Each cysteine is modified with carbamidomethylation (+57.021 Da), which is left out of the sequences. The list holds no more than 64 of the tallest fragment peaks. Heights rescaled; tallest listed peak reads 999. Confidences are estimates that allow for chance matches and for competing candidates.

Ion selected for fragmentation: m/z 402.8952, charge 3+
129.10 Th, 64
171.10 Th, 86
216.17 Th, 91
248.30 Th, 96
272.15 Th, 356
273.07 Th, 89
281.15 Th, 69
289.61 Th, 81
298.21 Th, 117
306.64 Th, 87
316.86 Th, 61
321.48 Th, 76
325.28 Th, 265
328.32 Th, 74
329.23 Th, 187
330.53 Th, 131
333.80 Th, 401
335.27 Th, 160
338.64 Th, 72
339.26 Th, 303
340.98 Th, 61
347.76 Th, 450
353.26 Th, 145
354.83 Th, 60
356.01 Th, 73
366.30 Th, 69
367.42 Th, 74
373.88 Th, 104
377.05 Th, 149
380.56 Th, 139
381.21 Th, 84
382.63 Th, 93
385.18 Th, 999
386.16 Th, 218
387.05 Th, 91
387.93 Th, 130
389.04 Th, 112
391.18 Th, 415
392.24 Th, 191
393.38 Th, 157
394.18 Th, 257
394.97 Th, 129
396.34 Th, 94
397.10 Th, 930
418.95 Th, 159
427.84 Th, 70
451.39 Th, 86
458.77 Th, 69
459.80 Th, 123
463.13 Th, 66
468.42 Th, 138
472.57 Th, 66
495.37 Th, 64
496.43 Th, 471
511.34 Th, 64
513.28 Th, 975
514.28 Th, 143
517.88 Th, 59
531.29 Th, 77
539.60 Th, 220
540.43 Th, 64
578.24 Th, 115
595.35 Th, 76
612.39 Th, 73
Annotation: 272.15 = y2 | 385.18 = y3 | 513.28 = y4 | 612.39 = y5 | 306.64 = y5^2+ | 427.84 = y7^2+ | 496.43 = y8^2+ | 216.17 = b2 | 353.26 = b3 | 347.76 = b6^2+ | 468.42 = b8^2+ | 495.37 = y4-H2O | 463.13 = b4-H2O | 397.10 = prec-H2O^3+ | 386.16 = y3 isotope | 514.28 = y4 isotope
Possible identities: {"SKHQNVQLPR": "confident"}
PTMs: none | Theoretical neutral mass: 1205.6629 Da | Mass error: +0.7 ppm | Matched intensity: 47% | Bond coverage: 6 of 9 | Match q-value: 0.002 | Species: Homo sapiens | Precursor neutral mass: 1205.664 Da | Cleavage: one end was not made by the enzyme | Order taken from the database: S1-K2, Q4-N5, P9-R10

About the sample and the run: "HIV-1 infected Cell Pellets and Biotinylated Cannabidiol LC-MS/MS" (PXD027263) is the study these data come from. Species of origin: Homo sapiens. Recorded for this sample: strain: U1 (HIV-1 infected promonocytic cell line); material: cell lysate, PMA-differentiated monocyte-derived macrophages; treatment: D-biotin (control bait); extract: streptavidin pull-down, low salt wash (TNE50 + 0.1% NP40). The proteins were cleaved with trypsin. How were the spectra acquired? On Orbitrap Fusion, using CID. Expect fragment mass errors of up to 0.5 m/z.